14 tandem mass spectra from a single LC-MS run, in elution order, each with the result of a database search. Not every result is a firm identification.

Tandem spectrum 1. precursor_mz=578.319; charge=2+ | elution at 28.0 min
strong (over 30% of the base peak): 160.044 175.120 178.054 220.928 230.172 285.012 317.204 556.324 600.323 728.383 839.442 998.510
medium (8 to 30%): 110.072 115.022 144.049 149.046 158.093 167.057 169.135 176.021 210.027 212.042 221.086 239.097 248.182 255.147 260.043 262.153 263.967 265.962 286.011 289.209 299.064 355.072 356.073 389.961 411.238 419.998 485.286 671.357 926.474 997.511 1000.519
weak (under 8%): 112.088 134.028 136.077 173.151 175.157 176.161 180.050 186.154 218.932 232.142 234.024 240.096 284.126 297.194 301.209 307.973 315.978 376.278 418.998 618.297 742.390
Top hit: (tmt)-SPADAGPVGR
Confidence in the match: firm, 99%
Close rivals: none
Molecular formula: C46[13C]4H83N14[15N]O16
Calculated mass: 1154.6247 Da
Bonds covered: 7 of 9
Residues the ladder does not order: A3-D4, P7-V8
Assigned peaks:
112.088 → R-NH3 immonium
158.093 → y1-NH3
175.120 → y1
230.172 → tag ion
232.142 → y2
284.126 → int. PAD
289.209 → a1
317.204 → b1
411.238 → y4-NH3
556.324 → y6
600.323 → b4
671.357 → b5
728.383 → b6
742.390 → y8
839.442 → y9

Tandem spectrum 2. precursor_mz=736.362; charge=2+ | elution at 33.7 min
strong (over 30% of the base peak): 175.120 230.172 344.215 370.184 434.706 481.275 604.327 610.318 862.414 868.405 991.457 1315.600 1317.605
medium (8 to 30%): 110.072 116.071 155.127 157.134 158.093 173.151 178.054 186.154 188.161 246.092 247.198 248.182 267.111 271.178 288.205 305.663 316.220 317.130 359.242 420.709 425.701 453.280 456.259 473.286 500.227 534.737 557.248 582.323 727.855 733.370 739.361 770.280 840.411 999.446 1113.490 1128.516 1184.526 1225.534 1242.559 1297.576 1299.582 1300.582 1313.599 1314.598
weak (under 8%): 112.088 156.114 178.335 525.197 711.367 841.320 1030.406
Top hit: (tmt)-NHEEEMNALR
Confidence in the match: firm, 99%
Close rivals: none
Molecular formula: C57[13C]4H99N18[15N]O21S
Calculated mass: 1470.7088 Da
Bonds covered: 9 of 9
Residues the ladder does not order: none
Assigned peaks:
110.072 → H immonium
112.088 → R-NH3 immonium
158.093 → y1-NH3
175.120 → y1
230.172 → tag ion
246.092 → int. MN
267.111 → int. HE
271.178 → y2-NH3
288.205 → y2
316.220 → a1
317.130 → int. MNA
344.215 → b1
359.242 → y3
425.701 → b5-H2O^2
434.706 → b5^2
453.280 → a2
456.259 → y4-NH3
473.286 → y4
481.275 → b2
500.227 → b6^2
525.197 → int. HEEE
557.248 → b7^2
582.323 → a3
604.327 → y5
610.318 → b3
711.367 → a4
727.855 → p-NH3^2
733.370 → y6
739.361 → b4
840.411 → a5
862.414 → y7
868.405 → b5
991.457 → y8
999.446 → b6
1113.490 → b7
1128.516 → y9
1184.526 → b8

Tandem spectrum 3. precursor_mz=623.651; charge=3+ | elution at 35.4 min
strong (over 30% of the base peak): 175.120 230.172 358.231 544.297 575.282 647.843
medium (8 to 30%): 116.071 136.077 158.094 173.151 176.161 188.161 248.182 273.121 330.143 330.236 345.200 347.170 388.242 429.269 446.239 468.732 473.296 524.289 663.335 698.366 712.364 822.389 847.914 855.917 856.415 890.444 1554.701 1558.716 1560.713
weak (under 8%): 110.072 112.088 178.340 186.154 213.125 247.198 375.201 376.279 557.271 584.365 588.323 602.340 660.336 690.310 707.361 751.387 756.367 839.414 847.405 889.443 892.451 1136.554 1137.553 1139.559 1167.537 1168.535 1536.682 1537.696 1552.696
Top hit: (tmt)-QADYDK(tmt)DEVGDR
Confidence in the match: firm, 99%
Close rivals: none
Molecular formula: C73[13C]8H127N19[15N]2O29
Calculated mass: 1867.9318 Da
Bonds covered: 10 of 11
Protein: Thrombospondin-2 (THBS2, P35442)
Protein's organism: Homo sapiens
Residues the ladder does not order: G10-D11
Assigned peaks:
112.088 → R-NH3 immonium
136.077 → Y immonium
158.094 → y1-NH3
175.120 → y1
230.172 → tag ion
273.121 → y2-NH3
330.143 → y3-NH3
330.236 → a1
347.170 → y3
358.231 → b1
429.269 → b2
446.239 → y4
473.296 → int. DK(tmt)
524.289 → y7^2
544.297 → b3
557.271 → y5-H2O
575.282 → y5
588.323 → int. DK(tmt)D
602.340 → int. K(tmt)DE
647.843 → b7^2
663.335 → y9^2
690.310 → y6
707.361 → b4
712.364 → b8^2
751.387 → int. DYDK(tmt)
756.367 → y11^2
822.389 → b5
839.414 → b11-NH3^2

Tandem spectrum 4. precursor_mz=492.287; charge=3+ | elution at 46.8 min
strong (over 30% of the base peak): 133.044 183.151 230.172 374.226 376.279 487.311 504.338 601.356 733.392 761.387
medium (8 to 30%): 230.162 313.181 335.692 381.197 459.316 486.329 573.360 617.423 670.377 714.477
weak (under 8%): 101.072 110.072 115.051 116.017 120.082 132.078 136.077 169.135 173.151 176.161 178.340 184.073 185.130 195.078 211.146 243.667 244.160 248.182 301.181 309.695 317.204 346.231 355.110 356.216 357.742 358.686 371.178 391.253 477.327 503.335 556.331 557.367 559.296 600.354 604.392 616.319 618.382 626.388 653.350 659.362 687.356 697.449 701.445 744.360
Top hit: (tmt)-SGINC(cam)PIQK(tmt)
Confidence in the match: firm, 99%
Close rivals: none
Molecular formula: C58[13C]8H113N15[15N]2O18S
Calculated mass: 1473.8379 Da
Bonds covered: 8 of 8
Protein: NPC intracellular cholesterol transporter 2 (NPC2, P61916)
Protein's organism: Homo sapiens
Residues the ladder does not order: none
Assigned peaks:
101.072 → Q immonium
133.044 → C(cam) immonium
183.151 → int. PI-CO
211.146 → int. PI
230.172 → tag ion
244.160 → y2-NH3^2
317.204 → b1
346.231 → a2
356.216 → b2-H2O
357.742 → y4^2
371.178 → int. C(cam)PI
374.226 → b2
376.279 → y1
459.316 → a3
486.329 → y2-H2O
487.311 → b3
504.338 → y2
573.360 → a4
601.356 → b4
617.423 → y3
697.449 → y4-NH3
714.477 → y4
733.392 → a5
744.360 → b5-NH3
761.387 → b5

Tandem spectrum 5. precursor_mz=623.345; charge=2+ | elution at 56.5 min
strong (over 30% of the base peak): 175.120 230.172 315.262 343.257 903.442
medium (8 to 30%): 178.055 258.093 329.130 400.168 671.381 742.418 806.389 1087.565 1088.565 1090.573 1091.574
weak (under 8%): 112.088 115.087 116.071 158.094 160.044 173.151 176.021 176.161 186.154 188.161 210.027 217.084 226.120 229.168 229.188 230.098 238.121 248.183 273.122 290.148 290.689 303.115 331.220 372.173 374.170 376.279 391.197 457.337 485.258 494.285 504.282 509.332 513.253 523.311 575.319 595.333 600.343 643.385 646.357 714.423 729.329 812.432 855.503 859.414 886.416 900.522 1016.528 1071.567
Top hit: (tmt)-LPC(cam)AALTDR
Confidence in the match: firm, 99%
Close rivals: none
Molecular formula: C50[13C]4H93N14[15N]O16S
Calculated mass: 1244.6750 Da
Bonds covered: 8 of 8
Residues the ladder does not order: none
Assigned peaks:
112.088 → R-NH3 immonium
158.094 → y1-NH3
175.120 → y1
217.084 → int. TD
230.098 → int. PC(cam)-CO
230.172 → tag ion
258.093 → int. PC(cam)
273.122 → y2-NH3
290.148 → y2
303.115 → int. C(cam)AA
315.262 → a1
329.130 → int. PC(cam)A
343.257 → b1
374.170 → y3-NH3
391.197 → y3
400.168 → int. PC(cam)AA
504.282 → y4
513.253 → int. PC(cam)AAL
575.319 → y5
600.343 → b3
643.385 → a4
646.357 → y6
671.381 → b4
714.423 → a5
742.418 → b5
806.389 → y7
855.503 → b6
886.416 → y8-NH3
903.442 → y8

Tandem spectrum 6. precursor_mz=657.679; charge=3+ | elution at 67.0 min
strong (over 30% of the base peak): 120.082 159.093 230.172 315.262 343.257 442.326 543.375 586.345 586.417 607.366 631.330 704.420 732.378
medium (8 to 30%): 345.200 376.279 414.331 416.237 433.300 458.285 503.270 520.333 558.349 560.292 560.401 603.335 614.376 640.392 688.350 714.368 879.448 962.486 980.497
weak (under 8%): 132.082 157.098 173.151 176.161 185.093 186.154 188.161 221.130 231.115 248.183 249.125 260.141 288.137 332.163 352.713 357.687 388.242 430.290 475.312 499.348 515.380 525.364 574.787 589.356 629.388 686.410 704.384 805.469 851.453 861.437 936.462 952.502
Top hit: (tmt)-DASGATFTWTPSSGK(tmt)
Confidence in the match: firm, 99%
Close rivals: none
Molecular formula: C82[13C]8H137N19[15N]2O28
Calculated mass: 1970.0151 Da
Bonds covered: 14 of 14
Residues the ladder does not order: none
Assigned peaks:
120.082 → F immonium
157.098 → int. PS-CO
159.093 → W immonium
185.093 → int. PS
221.130 → int. TF-CO
230.172 → tag ion
231.115 → int. TF-H2O
249.125 → int. TF
260.141 → int. TW-CO
288.137 → int. TW
345.200 → b1
352.713 → y5^2
376.279 → y1
388.242 → a2
416.237 → b2
433.300 → y2
503.270 → b3
520.333 → y3
560.292 → b4
589.356 → y4-H2O
603.335 → a5
607.366 → y4
631.330 → b5
686.410 → y5-H2O
704.384 → a6
704.420 → y5
714.368 → b6-H2O
732.378 → b6
805.469 → y6
851.453 → a7
861.437 → b7-H2O
879.448 → b7
952.502 → a8
962.486 → b8-H2O
980.497 → b8

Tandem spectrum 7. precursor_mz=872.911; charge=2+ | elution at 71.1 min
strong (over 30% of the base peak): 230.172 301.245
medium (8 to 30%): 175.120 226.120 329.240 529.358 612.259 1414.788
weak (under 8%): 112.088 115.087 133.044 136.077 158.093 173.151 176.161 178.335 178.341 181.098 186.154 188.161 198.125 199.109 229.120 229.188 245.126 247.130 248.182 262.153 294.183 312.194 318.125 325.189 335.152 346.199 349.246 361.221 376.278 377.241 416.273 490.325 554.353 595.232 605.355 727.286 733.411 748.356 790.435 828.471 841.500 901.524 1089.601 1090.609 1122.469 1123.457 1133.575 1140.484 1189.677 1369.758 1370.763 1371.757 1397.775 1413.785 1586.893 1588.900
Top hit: (tmt)-FLDQGLDDNYC(cam)R
Confidence in the match: firm, 99%
Close rivals: none
Molecular formula: C72[13C]4H114N19[15N]O25S
Calculated mass: 1743.8089 Da
Bonds covered: 9 of 11
Residues the ladder does not order: L6-D7, N9-Y10
Assigned peaks:
112.088 → R-NH3 immonium
133.044 → C(cam) immonium
136.077 → Y immonium
158.093 → y1-NH3
175.120 → y1
230.172 → tag ion
318.125 → y2-NH3
335.152 → y2
349.246 → a1
377.241 → b1
490.325 → b2
595.232 → y4-NH3
605.355 → b3
612.259 → y4
727.286 → y5
733.411 → b4
790.435 → b5
1122.469 → y9-H2O
1123.457 → y9-NH3
1133.575 → b8
1140.484 → y9

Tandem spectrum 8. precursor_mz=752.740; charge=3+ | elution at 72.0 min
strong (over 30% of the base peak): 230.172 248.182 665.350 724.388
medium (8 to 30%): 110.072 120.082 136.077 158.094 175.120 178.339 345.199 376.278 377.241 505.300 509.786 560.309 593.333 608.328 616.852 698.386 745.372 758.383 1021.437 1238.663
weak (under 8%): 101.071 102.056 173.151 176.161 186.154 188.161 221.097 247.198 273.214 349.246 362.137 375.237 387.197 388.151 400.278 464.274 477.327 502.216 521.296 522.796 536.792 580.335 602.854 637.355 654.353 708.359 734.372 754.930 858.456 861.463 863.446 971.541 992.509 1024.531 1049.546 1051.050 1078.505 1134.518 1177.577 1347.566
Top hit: (tmt)-DNSK(tmt)NTLYLEMNSLR
Confidence in the match: tentative, 50%
Close rivals: (tmt)-DNSK(tmt)NTLYLQMNSLR picked at isotope +1, speculative, 5%; something else, tentative, 45%
More than one sequence is compatible with the scan.
Assigned peaks (best match):
102.056 → E immonium
136.077 → Y immonium
158.094 → y1-NH3
175.120 → y1
230.172 → tag ion
345.199 → b1
375.237 → y3

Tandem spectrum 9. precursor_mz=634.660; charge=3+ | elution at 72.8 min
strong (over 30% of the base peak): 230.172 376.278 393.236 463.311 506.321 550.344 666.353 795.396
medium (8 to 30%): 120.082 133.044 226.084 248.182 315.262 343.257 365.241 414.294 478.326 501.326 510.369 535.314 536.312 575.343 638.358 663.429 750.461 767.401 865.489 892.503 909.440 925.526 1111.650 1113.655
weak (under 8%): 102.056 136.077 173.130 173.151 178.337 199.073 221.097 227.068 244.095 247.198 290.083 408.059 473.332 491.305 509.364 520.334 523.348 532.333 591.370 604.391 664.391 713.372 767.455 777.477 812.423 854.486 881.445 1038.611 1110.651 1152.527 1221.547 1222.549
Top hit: (tmt)-YIC(cam)ENQDSISSK(tmt)
Confidence in the match: firm, 99%
Close rivals: none
Molecular formula: C75[13C]8H134N18[15N]2O28S
Calculated mass: 1900.9606 Da
Bonds covered: 11 of 11
Protein: Albumin (ALB, P02768)
Protein's organism: Homo sapiens
Residues the ladder does not order: none
Assigned peaks:
102.056 → E immonium
133.044 → C(cam) immonium
136.077 → Y immonium
226.084 → int. EN-H2O
230.172 → tag ion
244.095 → int. EN
290.083 → int. C(cam)E
365.241 → a1
376.278 → y1
393.236 → b1
463.311 → y2
478.326 → a2
506.321 → b2
532.333 → y3-H2O
550.344 → y3
638.358 → a3
663.429 → y4
666.353 → b3
750.461 → y5
767.401 → a4
795.396 → b4
865.489 → y6
881.445 → a5
909.440 → b5
1152.527 → b7
1221.547 → b8-H2O
1222.549 → b8-H2O M+1

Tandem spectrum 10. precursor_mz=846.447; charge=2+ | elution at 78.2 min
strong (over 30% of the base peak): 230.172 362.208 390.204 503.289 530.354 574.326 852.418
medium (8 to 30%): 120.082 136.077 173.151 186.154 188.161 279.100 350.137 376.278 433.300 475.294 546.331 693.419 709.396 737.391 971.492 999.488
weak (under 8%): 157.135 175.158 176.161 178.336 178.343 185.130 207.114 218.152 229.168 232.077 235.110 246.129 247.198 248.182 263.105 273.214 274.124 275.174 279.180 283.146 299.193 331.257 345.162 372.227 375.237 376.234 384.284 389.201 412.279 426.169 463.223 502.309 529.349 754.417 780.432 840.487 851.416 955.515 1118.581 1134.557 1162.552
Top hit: (tmt)-C(cam)LAYDFYPGK(tmt)
Confidence in the match: firm, 99%
Close rivals: none
Molecular formula: C74[13C]8H120N14[15N]2O20S
Calculated mass: 1690.8795 Da
Bonds covered: 9 of 9
Protein: Zinc-alpha-2-glycoprotein (AZGP1, P25311)
Protein's organism: Homo sapiens
Residues the ladder does not order: none
Assigned peaks:
120.082 → F immonium
136.077 → Y immonium
157.135 → int. LA-CO
185.130 → int. LA
207.114 → int. AY-CO
230.172 → tag ion
235.110 → int. AY
263.105 → int. DF
279.100 → int. YD
350.137 → int. AYD
362.208 → a1
376.278 → y1
390.204 → b1
426.169 → int. YDF
433.300 → y2
463.223 → int. LAYD
475.294 → a2
503.289 → b2
530.354 → y3
546.331 → a3
574.326 → b3
693.419 → y4
709.396 → a4
737.391 → b4
840.487 → y5
852.418 → b5
955.515 → y6
971.492 → a6
999.488 → b6
1118.581 → y7
1134.557 → a7
1162.552 → b7

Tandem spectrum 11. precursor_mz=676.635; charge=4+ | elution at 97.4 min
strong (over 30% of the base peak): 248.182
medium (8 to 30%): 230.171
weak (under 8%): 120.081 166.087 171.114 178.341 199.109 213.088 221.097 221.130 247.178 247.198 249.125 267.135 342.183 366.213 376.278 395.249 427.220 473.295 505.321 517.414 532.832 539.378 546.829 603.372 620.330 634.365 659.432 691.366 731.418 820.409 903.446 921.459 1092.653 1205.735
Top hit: (tmt)-K(tmt)SDVGFLPPFPTLDPEEK(tmt)
Confidence in the match: good, 90%
Close rivals: none
Molecular formula: C118[13C]12H202N23[15N]3O35
Calculated mass: 2702.5140 Da
Bonds covered: 8 of 17
Protein: Afamin (AFM, P43652)
Protein's organism: Homo sapiens
Residues the ladder does not order: K1-D3, V4-G5, P8-D14
Assigned peaks:
120.081 → F immonium
230.171 → tag ion
366.213 → y4^2
376.278 → y1
395.249 → b3^2
473.295 → b5^2
505.321 → y2
546.829 → b6^2
603.372 → b7^2
634.365 → y3
731.418 → y4
1092.653 → b6
1205.735 → b7

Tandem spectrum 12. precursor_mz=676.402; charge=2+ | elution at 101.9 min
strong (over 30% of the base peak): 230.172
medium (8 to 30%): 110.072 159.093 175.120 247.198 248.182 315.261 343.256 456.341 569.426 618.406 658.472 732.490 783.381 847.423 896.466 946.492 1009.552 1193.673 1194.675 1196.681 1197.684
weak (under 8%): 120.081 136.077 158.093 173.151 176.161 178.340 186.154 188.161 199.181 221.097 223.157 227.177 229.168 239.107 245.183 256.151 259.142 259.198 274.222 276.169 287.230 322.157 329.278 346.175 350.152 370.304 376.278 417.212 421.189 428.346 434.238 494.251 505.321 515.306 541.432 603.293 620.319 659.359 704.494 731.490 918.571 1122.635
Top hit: (tmt)-LLIYWASTR
Confidence in the match: firm, 99%
Close rivals: none
Molecular formula: C62[13C]4H103N14[15N]O15
Calculated mass: 1350.7863 Da
Bonds covered: 7 of 8
Protein: Immunoglobulin kappa variable 4-1 (IGKV4-1, P06312)
Protein's organism: Homo sapiens
Residues the ladder does not order: A6-S7
Assigned peaks:
136.077 → Y immonium
158.093 → y1-NH3
159.093 → W immonium
175.120 → y1
230.172 → tag ion
259.142 → y2-NH3
276.169 → y2
315.261 → a1
343.256 → b1
346.175 → y3-NH3
417.212 → y4-NH3
421.189 → int. YWA
428.346 → a2
434.238 → y4
456.341 → b2
541.432 → a3
569.426 → b3
603.293 → y5-NH3
620.319 → y5
704.494 → a4
732.490 → b4
783.381 → y6
896.466 → y7
918.571 → b5
1009.552 → y8

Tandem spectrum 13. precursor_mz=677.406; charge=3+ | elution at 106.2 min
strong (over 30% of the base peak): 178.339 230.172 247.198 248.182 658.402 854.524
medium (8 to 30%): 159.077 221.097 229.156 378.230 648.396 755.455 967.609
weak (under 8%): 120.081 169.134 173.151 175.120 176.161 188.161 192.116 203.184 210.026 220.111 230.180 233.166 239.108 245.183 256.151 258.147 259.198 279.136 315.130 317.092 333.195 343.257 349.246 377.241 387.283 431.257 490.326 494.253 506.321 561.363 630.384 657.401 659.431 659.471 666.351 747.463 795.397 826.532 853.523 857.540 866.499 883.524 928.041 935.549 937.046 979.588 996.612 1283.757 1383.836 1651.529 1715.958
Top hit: (tmt)-FLASVSTVLTSK(tmt)YR
Confidence in the match: good, 90%
Close rivals: none
Molecular formula: C88[13C]8H158N20[15N]2O25
Calculated mass: 2029.1978 Da
Bonds covered: 9 of 13
Residues the ladder does not order: S6-T7, T10-Y13
Assigned peaks:
120.081 → F immonium
175.120 → y1
230.172 → tag ion
349.246 → a1
377.241 → b1
490.326 → b2
561.363 → b3
630.384 → b4-H2O
648.396 → b4
747.463 → b5
866.499 → y5-NH3
883.524 → y5
935.549 → b7
979.588 → y6-NH3
996.612 → y6
1283.757 → y9

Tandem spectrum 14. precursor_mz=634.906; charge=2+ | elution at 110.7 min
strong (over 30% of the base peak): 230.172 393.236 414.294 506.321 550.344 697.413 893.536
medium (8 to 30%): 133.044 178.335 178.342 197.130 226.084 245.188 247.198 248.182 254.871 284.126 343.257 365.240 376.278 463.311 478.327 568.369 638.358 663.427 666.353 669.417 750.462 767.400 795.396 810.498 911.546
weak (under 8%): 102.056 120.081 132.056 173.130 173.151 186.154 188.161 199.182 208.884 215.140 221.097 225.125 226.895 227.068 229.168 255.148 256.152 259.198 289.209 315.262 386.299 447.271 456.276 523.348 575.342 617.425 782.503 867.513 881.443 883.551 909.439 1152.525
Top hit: (tmt)-LAPGELTIIL
Confidence in the match: firm, 99%
Close rivals: none
Molecular formula: C57[13C]4H106N11[15N]O16
Calculated mass: 1267.7954 Da
Bonds covered: 7 of 9
Protein: Apolipoprotein B-100 (APOB, P04114)
Protein's organism: Homo sapiens
Residues the ladder does not order: P3-G4
Assigned peaks:
102.056 → E immonium
230.172 → tag ion
245.188 → y2
284.126 → int. PGE
315.262 → a1
343.257 → b1
386.299 → a2
414.294 → b2
568.369 → b4
669.417 → a5
697.413 → b5
782.503 → a6
810.498 → b6
883.551 → a7
893.536 → b7-H2O
911.546 → b7
Likely also present: (tmt)-YIC(cam)ENQDSISSK(tmt) (3+, m/z 634.66): y1 376.278, y2 463.311, b2 506.321, y3 550.344, y4 663.427, b3 666.353, y5 750.462, b4 795.396, b5 909.439, b7 1152.525

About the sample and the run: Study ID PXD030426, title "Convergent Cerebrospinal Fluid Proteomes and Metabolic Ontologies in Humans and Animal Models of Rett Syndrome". Species in the dataset: Homo sapiens and Rattus norvegicus. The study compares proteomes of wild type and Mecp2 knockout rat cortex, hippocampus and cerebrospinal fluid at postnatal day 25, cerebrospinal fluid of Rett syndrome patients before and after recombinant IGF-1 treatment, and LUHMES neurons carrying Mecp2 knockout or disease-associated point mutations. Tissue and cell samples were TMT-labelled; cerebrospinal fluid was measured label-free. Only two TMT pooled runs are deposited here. Protein digestion was performed with trypsin. Mass spectrometer Orbitrap Fusion Lumos, fragmentation HCD.